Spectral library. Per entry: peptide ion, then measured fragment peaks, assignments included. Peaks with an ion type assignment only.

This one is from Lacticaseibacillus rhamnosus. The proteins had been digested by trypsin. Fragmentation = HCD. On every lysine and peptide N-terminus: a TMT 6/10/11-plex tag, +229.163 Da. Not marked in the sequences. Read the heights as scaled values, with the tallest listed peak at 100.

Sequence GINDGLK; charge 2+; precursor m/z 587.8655
888.534 11 [y6]
799.450 23 [b6]
775.454 29 [y5]
771.457 10 [a6]
758.426 9 [y5-NH3]
686.366 12 [b5]
661.409 10 [y4]
629.345 100 [b4]
579.355 33 [p-NH3 2+]
578.858 16 [p-H2O 2+]
546.382 100 [y3]
514.319 12 [b3]
489.360 11 [y2]
400.276 20 [b2]
376.276 43 [y1]
372.281 17 [a2]
287.192 23 [b1]
230.170 99 [whole tag]
Chance of being right: 0.99